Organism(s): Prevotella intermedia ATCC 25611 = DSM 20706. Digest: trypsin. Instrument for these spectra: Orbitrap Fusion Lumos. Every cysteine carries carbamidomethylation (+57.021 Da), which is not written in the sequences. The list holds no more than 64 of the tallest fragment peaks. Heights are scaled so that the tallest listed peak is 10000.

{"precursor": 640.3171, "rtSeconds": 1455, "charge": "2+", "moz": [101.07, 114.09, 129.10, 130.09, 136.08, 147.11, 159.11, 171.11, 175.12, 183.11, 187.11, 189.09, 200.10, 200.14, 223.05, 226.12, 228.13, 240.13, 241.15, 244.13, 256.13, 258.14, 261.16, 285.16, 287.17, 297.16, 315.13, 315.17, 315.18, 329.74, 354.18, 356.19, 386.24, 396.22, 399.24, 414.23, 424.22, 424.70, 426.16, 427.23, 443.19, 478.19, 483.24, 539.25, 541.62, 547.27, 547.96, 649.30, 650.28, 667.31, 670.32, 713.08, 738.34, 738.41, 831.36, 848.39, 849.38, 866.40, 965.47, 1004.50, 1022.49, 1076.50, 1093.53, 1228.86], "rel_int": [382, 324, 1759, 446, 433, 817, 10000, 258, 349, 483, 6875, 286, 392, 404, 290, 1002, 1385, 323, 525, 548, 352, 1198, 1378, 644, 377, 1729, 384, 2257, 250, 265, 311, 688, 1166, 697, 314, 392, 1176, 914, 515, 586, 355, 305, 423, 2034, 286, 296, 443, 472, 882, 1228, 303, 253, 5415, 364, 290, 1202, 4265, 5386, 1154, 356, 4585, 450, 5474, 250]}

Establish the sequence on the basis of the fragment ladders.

A precursor at m/z 640.3171 with charge 2+ means a neutral mass of 1278.620 Da.

Stepping through the y ions from the C-terminus, beginning from water plus a proton (19.018):
y1 147.11: +128.09 = K
y2 261.16: +114.05 = N
y3 424.22: +163.06 = Y
y4 539.25: +115.03 = D
y5 667.31: +128.06 = Q
y6 738.34: +71.03 = A
y7 866.40: +128.06 = Q
y8 965.47: +99.07 = V
y9 1022.49: +57.02 = G
y10 1093.53: +71.04 = A
Going from the last y ion to the whole peptide (MH+): 186.10 = maybe W, or S + V; order not shown

Stepping through the b ions from the N-terminus, beginning from a proton (1.007):
b2 187.11: +186.10 = maybe S + V; order not shown
b3 258.14: +71.03 = A
b4 315.17: +57.03 = G
b5 414.23: +99.06 = V

Combined: <gap 186.10>AGVQAQDYNK. These steps give only the mass of each gap.

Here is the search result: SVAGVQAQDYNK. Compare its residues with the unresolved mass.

186.10 Da is SV, whose residues add up to 186.100.
The whole peptide comes to 1278.620 Da, against 1278.620 measured.

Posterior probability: 99%
Identified fragments: immonium Q 101.07, y1-H2O 129.10, y1-NH3 130.09, immonium Y 136.08, y1 147.11, a2 159.11, internal-VA 171.11, b2 187.11, internal-QA 200.10, internal-VQ-CO 200.14, internal-VQ 228.13, b3-H2O 240.13, y2-NH3 244.13, b3 258.14, y2 261.16, internal-GVQ 285.16, a4 287.17, b4-H2O 297.16, internal-AQD 315.13, b4 315.17, internal-AGVQ 356.19, a5 386.24, b5-H2O 396.22, b5 414.23, y3 424.22, y7-H2O^2 424.70, internal-VQAQ 427.23, internal-QAQD 443.19, internal-AQDY 478.19, y8^2 483.24, y4 539.25, y10^2 547.27, y5-H2O 649.30, y5-NH3 650.28, y5 667.31, y6 738.34, y7-H2O 848.39, y7-NH3 849.38, y7 866.40, y8 965.47, y9 1022.49, y10-NH3 1076.50, y10 1093.53